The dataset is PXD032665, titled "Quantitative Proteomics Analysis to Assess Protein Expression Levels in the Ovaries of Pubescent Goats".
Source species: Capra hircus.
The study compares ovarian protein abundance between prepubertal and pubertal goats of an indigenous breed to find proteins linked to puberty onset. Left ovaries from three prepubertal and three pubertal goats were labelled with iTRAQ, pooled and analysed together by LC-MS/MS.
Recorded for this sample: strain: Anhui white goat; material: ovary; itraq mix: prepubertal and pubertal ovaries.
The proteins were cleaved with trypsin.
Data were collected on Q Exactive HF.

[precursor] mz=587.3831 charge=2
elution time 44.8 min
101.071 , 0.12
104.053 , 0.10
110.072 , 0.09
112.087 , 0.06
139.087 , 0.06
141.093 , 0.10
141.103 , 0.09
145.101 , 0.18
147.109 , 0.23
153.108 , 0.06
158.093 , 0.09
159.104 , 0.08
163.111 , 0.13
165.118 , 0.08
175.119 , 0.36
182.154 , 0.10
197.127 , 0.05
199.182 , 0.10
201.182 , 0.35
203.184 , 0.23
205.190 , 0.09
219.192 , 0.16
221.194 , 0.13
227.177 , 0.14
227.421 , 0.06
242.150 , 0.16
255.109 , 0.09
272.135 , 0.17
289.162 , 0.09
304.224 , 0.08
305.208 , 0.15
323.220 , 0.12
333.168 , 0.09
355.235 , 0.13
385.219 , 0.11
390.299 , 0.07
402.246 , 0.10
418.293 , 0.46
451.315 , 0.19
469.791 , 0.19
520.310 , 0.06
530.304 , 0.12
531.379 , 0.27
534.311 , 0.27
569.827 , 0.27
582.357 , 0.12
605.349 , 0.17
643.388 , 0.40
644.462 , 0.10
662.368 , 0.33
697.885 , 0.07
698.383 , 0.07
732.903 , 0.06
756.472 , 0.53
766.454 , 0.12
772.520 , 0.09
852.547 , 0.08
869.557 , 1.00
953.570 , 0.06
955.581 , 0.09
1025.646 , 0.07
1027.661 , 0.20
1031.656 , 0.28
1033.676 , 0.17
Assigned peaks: y1 175.119, y2 289.162, y3 402.246, y4 530.304, y5 643.388, y6 756.472, b1 418.293, b2 531.379, b3 644.462, b4 772.520, y1-NH3 158.093, y2-NH3 272.135, y3-NH3 385.219, a1 390.299, internal-ILQ 355.235, Imm-Q 101.071, Imm-R-NH3 112.087
Candidates:
1. (itraq8)-IILQLNR (0.99)
PTMs: an iTRAQ 8-plex tag on the N-terminus
Calculated monoisotopic mass: 1172.7548 Da
Precursor error: -2.7 ppm
Cleavages seen: 6 of 6
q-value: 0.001
Species: Capra hircus
Order not shown by the fragments: none